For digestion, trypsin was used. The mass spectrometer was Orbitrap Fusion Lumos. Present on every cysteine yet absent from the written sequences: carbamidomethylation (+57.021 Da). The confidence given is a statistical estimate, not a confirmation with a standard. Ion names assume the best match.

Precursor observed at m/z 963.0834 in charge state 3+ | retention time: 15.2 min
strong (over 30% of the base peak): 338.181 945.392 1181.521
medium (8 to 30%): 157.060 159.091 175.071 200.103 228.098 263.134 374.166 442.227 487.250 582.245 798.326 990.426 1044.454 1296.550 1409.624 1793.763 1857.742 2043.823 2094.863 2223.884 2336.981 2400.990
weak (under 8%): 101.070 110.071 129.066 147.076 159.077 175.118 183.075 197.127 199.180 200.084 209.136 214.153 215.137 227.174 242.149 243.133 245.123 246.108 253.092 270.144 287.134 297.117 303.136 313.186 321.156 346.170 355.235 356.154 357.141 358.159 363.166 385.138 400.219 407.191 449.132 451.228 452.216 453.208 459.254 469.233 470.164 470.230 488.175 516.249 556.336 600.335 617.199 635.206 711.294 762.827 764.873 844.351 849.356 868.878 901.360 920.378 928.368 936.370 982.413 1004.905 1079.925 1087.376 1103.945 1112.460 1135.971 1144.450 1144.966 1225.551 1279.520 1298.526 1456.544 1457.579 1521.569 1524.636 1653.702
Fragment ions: {"y2": 338.181, "y7": 945.392, "y9": 1181.521, "y6": 798.326, "y10": 1296.550, "AQ internal": 200.103, "b4": 374.166, "b3-H2O": 228.098, "y8": 1044.454, "y16": 2043.823, "y15": 1857.742, "y15-CH4SO": 1793.763, "b2": 175.071, "b5": 487.250, "y19-CH4SO": 2336.981, "y11": 1409.624, "b2-H2O": 157.060, "Imm-W": 159.091, "y17-CH4SO": 2094.863, "y19": 2400.990, "y4": 582.245, "AQL internal": 313.186, "y12": 1524.636, "y1": 175.118, "y3": 453.208, "LED internal": 358.159, "y18²⁺": 1144.450, "Imm-Q": 101.070, "b3": 246.108, "y5²⁺": 356.154, "SAQ internal": 287.134, "y5": 711.294, "a2": 147.076, "y18-CH4SO²⁺": 1112.460, "QL-CO internal": 214.153, "EDWG internal": 488.175, "LE internal": 243.133, "b20-NH3²⁺": 1144.966, "LL internal": 227.174, "QL internal": 242.149, "b5-NH3": 470.230, "a4": 346.170, "LL-CO internal": 199.180, "SA internal": 159.077, "y10-NH3": 1279.520, "a5": 459.254, "LE-CO internal": 215.137, "y7-NH3": 928.368, "y2-NH3": 321.156, "Imm-H": 110.071, "b5-H2O": 469.233, "DH internal": 253.092, "y17²⁺": 1079.925, "y13": 1653.702, "b4-NH3": 357.141, "y12²⁺": 762.827, "QLL internal": 355.235, "y15-H2O²⁺": 920.378, "GM[Oxidation]ED internal": 449.132, "SAQL internal": 400.219, "b6": 600.335}
Candidate sequences:
* SSAQLLEDWGM[Oxidation]EDIDHVFSEEDYR	confident
Mods: oxidation on M11
Precursor mass error: -0.2 ppm
Matched intensity: 82%
Backbone bonds with an ion: 21 of 23
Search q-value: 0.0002
Order taken from the database: G10-M11